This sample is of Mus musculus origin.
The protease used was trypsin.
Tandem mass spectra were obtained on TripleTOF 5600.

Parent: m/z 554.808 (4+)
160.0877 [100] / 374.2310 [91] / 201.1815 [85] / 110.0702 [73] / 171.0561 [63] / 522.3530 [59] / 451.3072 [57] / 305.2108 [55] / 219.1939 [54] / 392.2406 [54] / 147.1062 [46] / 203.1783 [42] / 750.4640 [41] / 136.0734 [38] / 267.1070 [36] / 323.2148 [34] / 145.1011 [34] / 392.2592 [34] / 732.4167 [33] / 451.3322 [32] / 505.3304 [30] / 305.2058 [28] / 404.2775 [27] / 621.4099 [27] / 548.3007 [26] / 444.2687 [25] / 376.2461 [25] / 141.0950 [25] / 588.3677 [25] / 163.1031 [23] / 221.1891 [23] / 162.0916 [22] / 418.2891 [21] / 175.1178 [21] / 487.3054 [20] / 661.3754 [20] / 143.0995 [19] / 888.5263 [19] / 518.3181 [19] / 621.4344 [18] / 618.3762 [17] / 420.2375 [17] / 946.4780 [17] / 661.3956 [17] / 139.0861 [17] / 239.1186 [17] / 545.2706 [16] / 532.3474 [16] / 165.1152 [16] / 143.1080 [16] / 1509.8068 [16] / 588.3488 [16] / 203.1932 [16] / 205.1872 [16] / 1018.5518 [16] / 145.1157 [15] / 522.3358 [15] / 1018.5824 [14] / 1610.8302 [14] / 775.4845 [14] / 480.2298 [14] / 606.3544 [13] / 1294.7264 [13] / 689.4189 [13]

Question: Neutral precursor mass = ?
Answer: First m/z − 1.00728, then × 4: 2215.203 Da.

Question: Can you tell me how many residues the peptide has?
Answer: It has 14 residues.

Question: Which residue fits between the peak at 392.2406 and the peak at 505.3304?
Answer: The gap is 113.0898, which matches leucine or isoleucine (L/I), residue mass 113.0841.

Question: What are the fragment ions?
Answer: y2 at 522.3530 | y3 at 621.4344 | y4 at 750.4640 | y5²⁺ at 444.2687 | y6 at 1018.5518 | y8 at 1294.7264 | y10 at 1509.8068 | y11 at 1610.8302 | b1 at 392.2406 | b2 at 505.3304 | b3-H2O at 588.3677 | b4-H2O at 689.4189 | Imm-H at 110.0702 | Imm-Y at 136.0734 | cleaved tag at 305.2108

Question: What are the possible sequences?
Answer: [iTRAQ8plex]-SLTTSQYLMHEVAK[iTRAQ8plex]
How sure: near certain
Lower-ranked matches: nothing close

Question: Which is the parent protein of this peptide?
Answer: Constitutive coactivator of PPAR-gamma-like protein 1 (FAM120A, Q6A0A9), residues 211 to 224.

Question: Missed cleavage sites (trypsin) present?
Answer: No missed cleavages.

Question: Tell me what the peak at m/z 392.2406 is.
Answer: m/z 392.2406 is identified as b1, representing the first residue (S), charge 1+.

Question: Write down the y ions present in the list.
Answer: y2, y3, y4, y5, y6, y8, y10 and y11.